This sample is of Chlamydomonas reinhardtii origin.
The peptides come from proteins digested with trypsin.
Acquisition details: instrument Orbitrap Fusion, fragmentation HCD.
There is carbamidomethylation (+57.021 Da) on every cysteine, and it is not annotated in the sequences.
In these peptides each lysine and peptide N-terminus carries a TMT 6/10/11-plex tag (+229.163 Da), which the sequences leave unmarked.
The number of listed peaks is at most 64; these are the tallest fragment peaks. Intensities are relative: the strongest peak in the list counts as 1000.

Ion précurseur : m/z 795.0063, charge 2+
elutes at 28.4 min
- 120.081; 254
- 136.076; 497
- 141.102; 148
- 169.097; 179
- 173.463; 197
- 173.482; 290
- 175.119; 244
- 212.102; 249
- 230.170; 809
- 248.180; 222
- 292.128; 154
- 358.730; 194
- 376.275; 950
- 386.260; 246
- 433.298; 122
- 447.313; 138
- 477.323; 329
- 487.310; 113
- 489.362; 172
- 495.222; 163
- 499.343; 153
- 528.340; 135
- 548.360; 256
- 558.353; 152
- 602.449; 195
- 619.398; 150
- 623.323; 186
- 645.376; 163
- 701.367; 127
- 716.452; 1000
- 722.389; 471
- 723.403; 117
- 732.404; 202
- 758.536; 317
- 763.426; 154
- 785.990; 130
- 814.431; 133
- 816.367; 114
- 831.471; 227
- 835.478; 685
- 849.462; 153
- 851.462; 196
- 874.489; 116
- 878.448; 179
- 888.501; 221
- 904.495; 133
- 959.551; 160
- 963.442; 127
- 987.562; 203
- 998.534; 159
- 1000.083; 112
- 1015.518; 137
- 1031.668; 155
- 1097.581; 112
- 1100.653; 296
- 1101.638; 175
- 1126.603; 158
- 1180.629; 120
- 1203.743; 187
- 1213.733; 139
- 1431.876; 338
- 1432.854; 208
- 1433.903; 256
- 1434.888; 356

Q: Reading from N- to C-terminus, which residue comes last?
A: Lysine, K.

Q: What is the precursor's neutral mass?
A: 1587.998 Da = 2 × (m/z − 1.00728).

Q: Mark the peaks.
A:
230.170	tag ion
376.275	y1
386.260	b2
487.310	b3
489.362	y2
558.353	b4
602.449	y3
645.376	b5
732.404	b6
758.536	y5
785.990	precursor-H2O++
831.471	b7
888.501	b8
987.562	b9
1031.668	y8
1100.653	b10
1203.743	y10
1213.733	b11

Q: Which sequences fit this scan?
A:
1) GVTASSVGVLLK - almost certain